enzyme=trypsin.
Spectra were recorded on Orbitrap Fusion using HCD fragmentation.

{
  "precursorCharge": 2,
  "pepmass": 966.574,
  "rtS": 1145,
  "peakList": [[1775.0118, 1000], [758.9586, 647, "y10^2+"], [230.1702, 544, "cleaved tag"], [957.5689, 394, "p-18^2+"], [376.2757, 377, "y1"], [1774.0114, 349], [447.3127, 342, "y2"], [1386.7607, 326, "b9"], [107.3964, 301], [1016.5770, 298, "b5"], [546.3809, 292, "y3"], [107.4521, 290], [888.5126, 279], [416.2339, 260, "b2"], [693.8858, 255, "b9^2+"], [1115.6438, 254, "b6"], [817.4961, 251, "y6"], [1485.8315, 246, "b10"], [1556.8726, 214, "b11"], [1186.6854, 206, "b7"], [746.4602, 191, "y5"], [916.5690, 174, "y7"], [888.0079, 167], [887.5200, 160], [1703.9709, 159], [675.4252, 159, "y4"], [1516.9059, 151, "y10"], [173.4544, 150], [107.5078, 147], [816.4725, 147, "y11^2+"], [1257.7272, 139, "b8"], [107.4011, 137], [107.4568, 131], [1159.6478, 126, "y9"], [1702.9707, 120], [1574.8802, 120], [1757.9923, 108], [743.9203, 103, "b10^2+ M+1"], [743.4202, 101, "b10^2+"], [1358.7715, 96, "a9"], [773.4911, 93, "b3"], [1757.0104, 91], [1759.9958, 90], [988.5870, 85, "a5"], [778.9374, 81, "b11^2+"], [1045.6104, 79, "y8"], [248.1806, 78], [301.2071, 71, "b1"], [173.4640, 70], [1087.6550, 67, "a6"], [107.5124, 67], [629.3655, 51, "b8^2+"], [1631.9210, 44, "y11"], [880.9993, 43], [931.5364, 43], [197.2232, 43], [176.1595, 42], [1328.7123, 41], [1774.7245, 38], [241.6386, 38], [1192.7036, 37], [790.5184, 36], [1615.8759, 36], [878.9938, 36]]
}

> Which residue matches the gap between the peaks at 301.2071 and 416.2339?
The gap amounts to 115.0268; the matching residue is aspartate (D) at residue mass 115.0269.

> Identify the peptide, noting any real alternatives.
(+229.16)-ADK(+229.16)NEVAAEVAK(+229.16) - very high

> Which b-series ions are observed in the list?
b1, b2, b3, b5, b6, b7, b8, b9, b10 and b11.

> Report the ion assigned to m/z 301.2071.
The ion at m/z 301.2071 is b1, corresponding to the first residue (A), charge 1+.

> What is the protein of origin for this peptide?
Methionine--tRNA ligase, cytoplasmic (MARS1, P56192), residues 864 to 875.